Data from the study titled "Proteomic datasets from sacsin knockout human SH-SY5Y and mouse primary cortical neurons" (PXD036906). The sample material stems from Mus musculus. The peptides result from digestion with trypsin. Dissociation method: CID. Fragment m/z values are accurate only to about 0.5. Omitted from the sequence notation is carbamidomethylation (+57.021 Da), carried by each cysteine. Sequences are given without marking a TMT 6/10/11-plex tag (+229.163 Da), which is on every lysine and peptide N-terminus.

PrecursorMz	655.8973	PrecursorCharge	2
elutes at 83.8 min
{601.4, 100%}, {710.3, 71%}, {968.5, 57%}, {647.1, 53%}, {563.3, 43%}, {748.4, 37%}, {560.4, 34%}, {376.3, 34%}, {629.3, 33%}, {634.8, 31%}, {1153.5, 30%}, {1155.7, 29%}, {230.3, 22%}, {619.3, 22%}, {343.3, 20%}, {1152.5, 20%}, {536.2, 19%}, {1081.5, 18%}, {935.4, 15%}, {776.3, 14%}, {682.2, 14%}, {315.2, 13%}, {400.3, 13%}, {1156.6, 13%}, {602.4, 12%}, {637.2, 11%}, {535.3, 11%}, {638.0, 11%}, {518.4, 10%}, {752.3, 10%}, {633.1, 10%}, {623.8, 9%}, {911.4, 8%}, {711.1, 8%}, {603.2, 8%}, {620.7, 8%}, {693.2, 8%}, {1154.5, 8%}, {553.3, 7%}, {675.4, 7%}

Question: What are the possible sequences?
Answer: LGYFPQK
Estimated probability: 99%

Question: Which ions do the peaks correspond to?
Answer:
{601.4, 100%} [y(3)], {710.3, 71%} [b(4)], {968.5, 57%} [y(6)], {647.1, 53%} [precursor-H2O 2+], {563.3, 43%} [b(3)], {748.4, 37%} [y(4)], {560.4, 34%} [?], {376.3, 34%} [y(1)], {629.3, 33%} [?], {634.8, 31%} [?], {1153.5, 30%} [?], {1155.7, 29%} [?], {230.3, 22%} [?], {619.3, 22%} [?], {343.3, 20%} [b(1)], {1152.5, 20%} [?], {536.2, 19%} [?], {1081.5, 18%} [?], {935.4, 15%} [b(6)], {776.3, 14%} [?], {682.2, 14%} [?], {315.2, 13%} [a(1)], {400.3, 13%} [b(2)], {1156.6, 13%} [?], {602.4, 12%} [y(3) isotope], {637.2, 11%} [?], {535.3, 11%} [a(3)], {638.0, 11%} [?], {518.4, 10%} [?], {752.3, 10%} [?], {633.1, 10%} [?], {623.8, 9%} [?], {911.4, 8%} [y(5)], {711.1, 8%} [b(4) isotope], {603.2, 8%} [?], {620.7, 8%} [?], {693.2, 8%} [?], {1154.5, 8%} [?], {553.3, 7%} [?], {675.4, 7%} [?]

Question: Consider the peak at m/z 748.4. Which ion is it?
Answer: The ion y(4) accounts for m/z 748.4: the last 4 residues (FPQK), charge 1+.

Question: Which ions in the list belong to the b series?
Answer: b1, b2, b3, b4 and b6.

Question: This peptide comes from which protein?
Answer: Cannabinoid receptor 1 (Cnr1, P47746), residues 41 to 47.